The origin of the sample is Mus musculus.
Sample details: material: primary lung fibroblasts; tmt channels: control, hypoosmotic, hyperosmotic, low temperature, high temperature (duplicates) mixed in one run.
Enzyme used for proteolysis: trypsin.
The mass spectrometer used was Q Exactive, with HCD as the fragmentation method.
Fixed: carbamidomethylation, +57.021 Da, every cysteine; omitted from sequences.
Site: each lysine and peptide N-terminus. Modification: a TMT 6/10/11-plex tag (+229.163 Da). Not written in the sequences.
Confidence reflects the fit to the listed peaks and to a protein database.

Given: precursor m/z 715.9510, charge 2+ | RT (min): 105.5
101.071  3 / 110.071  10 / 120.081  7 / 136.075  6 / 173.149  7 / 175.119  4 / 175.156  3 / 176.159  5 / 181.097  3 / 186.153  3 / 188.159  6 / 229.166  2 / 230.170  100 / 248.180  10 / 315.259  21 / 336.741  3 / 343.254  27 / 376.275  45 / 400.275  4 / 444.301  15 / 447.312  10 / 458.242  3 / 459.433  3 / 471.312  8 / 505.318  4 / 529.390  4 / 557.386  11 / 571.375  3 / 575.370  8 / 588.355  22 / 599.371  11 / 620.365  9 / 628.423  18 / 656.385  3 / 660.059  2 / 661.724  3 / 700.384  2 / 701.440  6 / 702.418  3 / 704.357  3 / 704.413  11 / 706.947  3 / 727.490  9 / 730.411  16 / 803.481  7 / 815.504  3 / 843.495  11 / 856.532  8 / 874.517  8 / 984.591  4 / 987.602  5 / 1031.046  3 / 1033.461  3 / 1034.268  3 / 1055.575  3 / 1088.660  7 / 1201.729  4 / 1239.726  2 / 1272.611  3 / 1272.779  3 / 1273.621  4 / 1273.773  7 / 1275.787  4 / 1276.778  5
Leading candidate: LTLAVEQAK - 99%
Formula: C59[13C]8H117N13[15N]2O18
Theoretical neutral mass: 1429.8910 Da
Error: -2.5 ppm
Explained intensity: 57%
Backbone bonds with an ion: 8 of 8
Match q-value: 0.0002
From protein: Actin-related protein 5 (Actr5, Q80US4)
Protein positions: 364-372
Taxon: Mus musculus
Stretches of unproven order: none
Assignments: cleaved tag = 230.170 | y1 = 376.275 | b1 = 343.254 | a1 = 315.259 | b4 = 628.423 | b2 = 444.301 | y4 = 704.413 | b3 = 557.386 | y2 = 447.312 | b5 = 727.490 | b6 = 856.532 | y6 = 874.517 | y3 = 575.370 | y5 = 803.481 | y7 = 987.602 | b7 = 984.591 | a3 = 529.390 | immonium Q = 101.071 | precursor-H2O^2 = 706.947